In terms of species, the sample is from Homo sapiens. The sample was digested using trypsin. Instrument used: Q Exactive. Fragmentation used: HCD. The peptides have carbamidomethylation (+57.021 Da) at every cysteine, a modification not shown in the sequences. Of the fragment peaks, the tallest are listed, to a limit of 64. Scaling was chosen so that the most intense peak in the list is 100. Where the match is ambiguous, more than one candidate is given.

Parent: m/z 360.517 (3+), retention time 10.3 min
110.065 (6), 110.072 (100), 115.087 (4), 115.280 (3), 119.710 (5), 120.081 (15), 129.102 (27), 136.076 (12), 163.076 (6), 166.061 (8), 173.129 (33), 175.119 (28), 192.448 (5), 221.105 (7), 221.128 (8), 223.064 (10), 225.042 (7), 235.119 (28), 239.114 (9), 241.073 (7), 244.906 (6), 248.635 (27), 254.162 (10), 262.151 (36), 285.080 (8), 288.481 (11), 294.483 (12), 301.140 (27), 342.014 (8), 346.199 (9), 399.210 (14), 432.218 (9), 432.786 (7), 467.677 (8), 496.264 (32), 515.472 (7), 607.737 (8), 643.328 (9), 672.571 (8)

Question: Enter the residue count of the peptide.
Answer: Number of residues: 9.

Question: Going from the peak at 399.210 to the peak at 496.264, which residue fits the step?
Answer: The gap is 97.054, which matches proline (P), residue mass 97.053.

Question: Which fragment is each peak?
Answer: 175.119: y1 +R; 262.151: y2 +S; 399.210: y3 +H; 496.264: y4 +P; 248.635: y4(2+); 643.328: y5 +F; 294.483: y7(3+) +HT; 432.218: y7-H2O(2+); 221.105: int(HT-H2O); 235.119: int(PH); 239.114: int(HT); 110.072: H immonium; 120.081: F immonium

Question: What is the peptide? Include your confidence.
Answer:
- TPHTFPHSR, 99%